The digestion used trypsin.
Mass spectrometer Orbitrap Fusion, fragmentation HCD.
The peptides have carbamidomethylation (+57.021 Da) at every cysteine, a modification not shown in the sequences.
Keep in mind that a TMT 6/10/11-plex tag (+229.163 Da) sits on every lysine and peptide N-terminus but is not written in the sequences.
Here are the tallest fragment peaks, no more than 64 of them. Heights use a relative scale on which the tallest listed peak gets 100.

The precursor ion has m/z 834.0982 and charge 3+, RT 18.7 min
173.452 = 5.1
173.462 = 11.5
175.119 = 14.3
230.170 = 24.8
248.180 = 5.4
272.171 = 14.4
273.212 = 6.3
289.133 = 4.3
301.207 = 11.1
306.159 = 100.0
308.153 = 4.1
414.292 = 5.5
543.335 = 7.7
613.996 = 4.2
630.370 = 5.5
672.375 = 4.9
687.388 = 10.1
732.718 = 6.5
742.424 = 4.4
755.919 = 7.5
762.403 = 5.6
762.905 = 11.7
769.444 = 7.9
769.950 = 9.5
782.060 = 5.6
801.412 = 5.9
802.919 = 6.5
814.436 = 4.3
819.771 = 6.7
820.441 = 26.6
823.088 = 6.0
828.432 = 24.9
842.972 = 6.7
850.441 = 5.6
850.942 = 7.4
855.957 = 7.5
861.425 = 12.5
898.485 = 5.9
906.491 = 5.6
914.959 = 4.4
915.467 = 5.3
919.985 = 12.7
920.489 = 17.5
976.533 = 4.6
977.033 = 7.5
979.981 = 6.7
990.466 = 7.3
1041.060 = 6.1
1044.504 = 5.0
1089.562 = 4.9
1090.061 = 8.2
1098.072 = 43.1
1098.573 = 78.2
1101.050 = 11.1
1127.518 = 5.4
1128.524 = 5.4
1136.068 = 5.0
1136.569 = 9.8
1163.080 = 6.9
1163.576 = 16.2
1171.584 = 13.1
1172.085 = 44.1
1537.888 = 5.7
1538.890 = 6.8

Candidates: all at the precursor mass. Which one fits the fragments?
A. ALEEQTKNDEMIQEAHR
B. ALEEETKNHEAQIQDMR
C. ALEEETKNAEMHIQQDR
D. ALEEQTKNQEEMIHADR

B fits best. Matches among the b and y ions: 9 for A, 20 for B, 12 for C and 9 for D.

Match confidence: 99%
Peak labels: y(2) at 306.159 | b(15)++ isotope at 1098.573 | b(15)++ at 1098.072 | b(10)++ at 820.441 | prec-NH3+++ at 828.432 | intact tag at 230.170 | b(12)++ isotope at 920.489 | y(1) at 175.119 | b(12)++ at 919.985 | y(7) at 861.425 | b(1) at 301.207 | b(8)++ at 687.388 | b(15)-NH3++ isotope at 1090.061 | b(3) at 543.335 | b(9)++ at 755.919 | b(13)++ isotope at 977.033 | b(11)++ at 855.957 | y(12)++ isotope at 850.942 | y(8) at 990.466 | a(1) at 273.212 | b(5) at 801.412 | y(12)++ at 850.441 | b(7)++ at 630.370 | b(2) at 414.292 | y(9) isotope at 1128.524 | y(9) at 1127.518 | y(13)++ isotope at 915.467 | b(4) at 672.375 | b(15)-NH3++ at 1089.562 | b(13)++ at 976.533 | y(13)++ at 914.959 | y(2)-NH3 at 289.133